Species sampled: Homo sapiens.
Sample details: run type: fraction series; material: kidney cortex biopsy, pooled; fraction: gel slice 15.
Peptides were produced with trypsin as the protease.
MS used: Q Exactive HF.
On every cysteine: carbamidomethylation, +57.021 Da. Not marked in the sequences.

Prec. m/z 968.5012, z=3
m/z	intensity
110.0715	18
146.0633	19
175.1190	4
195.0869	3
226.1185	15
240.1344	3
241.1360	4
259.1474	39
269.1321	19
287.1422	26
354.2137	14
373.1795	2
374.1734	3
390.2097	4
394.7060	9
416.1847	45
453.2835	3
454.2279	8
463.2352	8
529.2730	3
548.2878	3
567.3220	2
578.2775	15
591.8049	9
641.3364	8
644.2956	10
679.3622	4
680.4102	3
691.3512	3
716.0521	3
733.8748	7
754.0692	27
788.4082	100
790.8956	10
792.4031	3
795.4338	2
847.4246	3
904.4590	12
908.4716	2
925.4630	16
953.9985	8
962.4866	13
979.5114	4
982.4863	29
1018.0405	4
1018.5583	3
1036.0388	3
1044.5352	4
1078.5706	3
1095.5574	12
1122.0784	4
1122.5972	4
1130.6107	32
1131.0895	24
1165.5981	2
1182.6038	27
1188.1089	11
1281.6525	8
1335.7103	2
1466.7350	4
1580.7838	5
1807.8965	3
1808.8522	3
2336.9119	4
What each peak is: imm(H) = 110.07 | a1 = 146.06 | y1 = 175.12 | int(GH) = 195.09 | int(PQ) = 226.12 | a2 = 259.15 | b2-H2O = 269.13 | b2 = 287.14 | int(PQK) = 354.21 | y4-NH3 = 373.18 | y4 = 390.21 | y8 2+ = 394.71 | b3 = 416.18 | int(PQKV) = 453.28 | y9-H2O 2+ = 454.23 | y9 2+ = 463.24 | b4 = 529.27 | y11 2+ = 548.29 | int(PQKVN) = 567.32 | y6 = 578.28 | y12 2+ = 591.80 | y13 2+ = 641.34 | b5 = 644.30 | int(PQKVNI) = 680.41 | y7 = 691.35 | y16 2+ = 733.87 | y8 = 788.41 | y17 2+ = 790.90 | y19 2+ = 904.46 | y9 = 925.46 | y20 2+ = 954.00 | prec-H2O 3+ = 962.49 | y10 = 982.49 | y21 2+ = 1018.04 | b9-H2O = 1078.57 | y11 = 1095.56 | y23-NH3 2+ = 1122.08 | y23 2+ = 1130.61 | y12-NH3 = 1165.60 | y12 = 1182.60 | y24 2+ = 1188.11 | y13 = 1281.65 | y16 = 1466.74 | y17 = 1580.78 | y19 = 1807.90
Top hit: [Delta:H(2)C(2)]-M[Oxidation]LEIDPQKVNINGGAVSLGHPIGMSGAR
How sure: high
Not ruled out: nothing close
Theoretical neutral mass: 2902.4793 Da; Matched intensity: 85%; Cleavages seen: 19 of 27; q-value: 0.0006; Protein: Acetyl-CoA acetyltransferase, mitochondrial (ACAT1, P24752); Position in protein: 366-393; Protein's organism: Homo sapiens; Neutral mass: 2902.482 Da